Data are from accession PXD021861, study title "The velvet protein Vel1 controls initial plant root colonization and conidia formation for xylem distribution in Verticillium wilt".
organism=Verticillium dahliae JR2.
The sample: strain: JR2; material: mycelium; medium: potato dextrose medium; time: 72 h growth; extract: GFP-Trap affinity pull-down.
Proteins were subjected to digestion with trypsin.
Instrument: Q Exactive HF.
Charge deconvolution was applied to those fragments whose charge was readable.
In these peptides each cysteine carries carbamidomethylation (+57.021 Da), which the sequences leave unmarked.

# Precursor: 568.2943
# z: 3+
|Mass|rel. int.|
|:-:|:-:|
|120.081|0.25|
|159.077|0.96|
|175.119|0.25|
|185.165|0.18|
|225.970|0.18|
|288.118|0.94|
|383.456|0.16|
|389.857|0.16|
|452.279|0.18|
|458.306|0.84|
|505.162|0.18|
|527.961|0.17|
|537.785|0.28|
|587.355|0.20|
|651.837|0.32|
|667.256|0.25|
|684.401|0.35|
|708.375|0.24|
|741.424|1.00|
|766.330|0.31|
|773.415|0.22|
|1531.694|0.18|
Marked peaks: 175.12: y1 | 458.31: y4 | 587.36: y5 | 684.40: y6 | 741.42: y7 | 651.84: y12++ | 708.38: y13++ | 159.08: b2 | 288.12: b3 | 667.26: b6 | 766.33: b7
Assignment: TGEIVEVPVGPELLGR plus a calcium ion in place of two protons (+37.947 Da), site not determined
Conf.: 90%
Organism: Verticillium dahliae